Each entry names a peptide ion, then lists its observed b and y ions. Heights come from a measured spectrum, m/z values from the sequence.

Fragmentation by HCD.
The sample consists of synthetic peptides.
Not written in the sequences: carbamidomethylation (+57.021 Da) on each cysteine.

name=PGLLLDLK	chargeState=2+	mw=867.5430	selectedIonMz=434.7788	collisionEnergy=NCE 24
m/z (Th)	Rel. Int.	ion
147.113	23	y1
155.081	30	b2
260.197	100	y2
268.166	33	b3
375.224	9	y3
381.250	15	b4
488.308	18	y4
494.334	8	b5
601.392	33	y5
609.361	77	b6
714.476	20	y6
771.497	85	y7

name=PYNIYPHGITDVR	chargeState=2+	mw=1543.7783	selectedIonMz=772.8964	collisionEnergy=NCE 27
m/z (Th)	Rel. Int.	ion
175.119	3	y1
261.123	7	b2
274.187	54	y2
375.166	39	b3
399.217	2	y7²⁺
488.250	30	b4
490.262	2	y4
642.838	10	y11²⁺
651.314	24	b5
660.367	9	y6
724.370	6	y12²⁺
797.426	6	y7
894.479	100	y8
1055.531	3	b9
1057.542	37	y9
1170.627	10	y10
1271.605	26	b11
1284.670	8	y11

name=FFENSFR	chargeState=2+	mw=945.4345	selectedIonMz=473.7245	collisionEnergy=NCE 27
m/z (Th)	Rel. Int.	ion
175.119	3	y1
295.144	15	b2
322.187	2	y2
326.656	1	y5²⁺
400.190	4	y6²⁺
409.219	6	y3
424.187	2	b3
523.262	27	y4
652.305	100	y5
799.373	33	y6

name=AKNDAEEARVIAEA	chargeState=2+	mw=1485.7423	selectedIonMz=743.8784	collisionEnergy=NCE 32
m/z (Th)	Rel. Int.	ion
200.139	58	b2
219.098	8	y2
290.135	7	y3
314.182	19	b3
403.219	2	y4
429.209	19	b4
493.239	15	b9²⁺
500.246	7	b5
542.773	25	b10²⁺
599.315	28	b11²⁺
629.289	5	b6
634.833	18	b12²⁺
658.388	12	y6
699.355	23	b13²⁺
708.360	31	y13²⁺
729.425	28	y7
758.332	5	b7
858.468	29	y8
985.470	4	b9
987.511	44	y9
1058.548	48	y10
1084.538	12	b10
1173.575	45	y11
1197.622	9	b11
1268.659	6	b12
1287.618	100	y12

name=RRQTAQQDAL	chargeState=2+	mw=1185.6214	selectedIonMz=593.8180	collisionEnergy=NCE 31
m/z (Th)	Rel. Int.	ion
132.102	2	y1
203.139	2	y2
371.209	3	b6²⁺
435.239	6	b7²⁺
492.752	100	b8²⁺
528.271	5	b9²⁺
613.353	2	b5

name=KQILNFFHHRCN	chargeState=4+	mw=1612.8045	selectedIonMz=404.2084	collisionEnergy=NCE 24
m/z (Th)	Rel. Int.	ion
133.061	2	y1
257.161	7	b2
293.091	2	y2
293.629	2	y4²⁺
299.190	2	b5²⁺
339.821	8	y7³⁺
362.159	20	y5²⁺
370.245	95	b3
377.835	3	y8³⁺
415.530	2	y9³⁺
435.693	30	y6²⁺
449.193	6	y3
483.329	20	b4
509.227	60	y7²⁺
566.249	100	y8²⁺
586.251	16	y4
597.372	6	b5
622.791	6	y9²⁺
723.310	5	y5
870.379	1	y6

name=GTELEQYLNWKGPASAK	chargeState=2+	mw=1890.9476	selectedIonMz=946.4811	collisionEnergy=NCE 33
m/z (Th)	Rel. Int.	ion
147.113	13	y1
159.076	13	b2
218.150	11	y2
288.119	40	b3
305.182	20	y3
376.219	3	y4
401.203	12	b4
473.272	28	y5
530.293	100	y6
536.301	3	y10²⁺
617.833	3	y11²⁺
658.388	41	y7
681.862	4	y12²⁺
746.383	6	y13²⁺
794.394	3	b14²⁺
802.925	6	y14²⁺
821.368	8	b7
844.468	32	y8
867.446	2	y15²⁺
873.428	3	b16²⁺
934.452	4	b8
958.510	43	y9
1048.495	2	b9
1071.595	43	y10
1234.658	38	y11
1362.716	18	y12
1419.690	5	b12
1491.759	20	y13
1604.843	3	y14

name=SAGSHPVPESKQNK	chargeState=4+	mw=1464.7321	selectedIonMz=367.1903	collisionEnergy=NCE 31
m/z (Th)	Rel. Int.	ion
131.081	100	y2²⁺
147.113	17	y1
159.076	22	b2
261.156	5	y2
302.674	21	y5²⁺
367.196	37	y6²⁺
388.544	5	y10³⁺
389.214	20	y3
415.722	60	y7²⁺
465.256	6	y8²⁺
513.783	6	y9²⁺
517.309	5	y4
604.341	29	y5
733.363	16	b8
733.384	16	y6
830.437	56	y7

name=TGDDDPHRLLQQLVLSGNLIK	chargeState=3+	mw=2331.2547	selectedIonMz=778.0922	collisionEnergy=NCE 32
m/z (Th)	Rel. Int.	ion
147.113	64	y1
159.076	18	b2
187.144	33	y3²⁺
244.166	12	y4²⁺
260.197	16	y2
274.103	11	b3
373.281	8	y3
389.130	13	b4
447.689	21	b8²⁺
504.157	21	b5
504.231	26	b9²⁺
544.345	11	y5
560.773	27	b10²⁺
624.802	51	b11²⁺
631.377	33	y6
688.831	100	b12²⁺
744.461	52	y7
745.373	29	b13²⁺
794.908	32	b14²⁺
798.004	9	y14²⁺
843.530	53	y8
851.450	17	b15²⁺
866.533	11	y15²⁺
894.370	11	b8
894.966	9	b16²⁺
915.060	35	y16²⁺
923.476	9	b17²⁺
956.614	21	y9
980.498	9	b18²⁺
1030.087	11	y18²⁺
1084.672	14	y10
1120.538	17	b10

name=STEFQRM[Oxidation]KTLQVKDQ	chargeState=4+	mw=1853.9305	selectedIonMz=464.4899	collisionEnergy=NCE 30
m/z (Th)	Rel. Int.	ion
147.076	22	y1
189.087	26	b2
262.103	17	y2
309.166	2	y5²⁺
318.130	1	b3
365.708	2	y6²⁺
390.198	22	y3
416.232	2	y7²⁺
421.568	2	y10³⁺
456.231	2	b11³⁺
464.254	6	y11³⁺
480.280	5	y8²⁺
489.267	28	y4
513.277	44	y12³⁺
553.797	3	y9²⁺
556.291	100	y13³⁺
570.294	2	b14³⁺
589.973	51	y14³⁺
617.325	21	y5
631.848	4	y10²⁺
695.877	5	y11²⁺
730.409	13	y6
733.377	5	b12²⁺
769.411	7	y12²⁺
831.457	5	y7

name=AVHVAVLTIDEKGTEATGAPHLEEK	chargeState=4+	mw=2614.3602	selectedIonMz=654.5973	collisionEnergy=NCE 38
m/z (Th)	Rel. Int.	ion
147.113	42	y1
171.113	27	b2
276.155	19	y2
308.172	100	b3
328.174	12	y5²⁺
376.701	21	y6²⁺
405.198	13	y3
407.240	55	b4
440.730	7	y8²⁺
478.277	51	b5
518.282	33	y4
577.346	38	b6
591.293	7	y11²⁺
655.341	86	y5
690.430	16	b7
734.376	17	y14²⁺
752.394	73	y6
791.477	7	b8
823.431	13	y7
880.452	20	y8
981.500	16	y9
1052.537	15	y10
1339.649	11	y13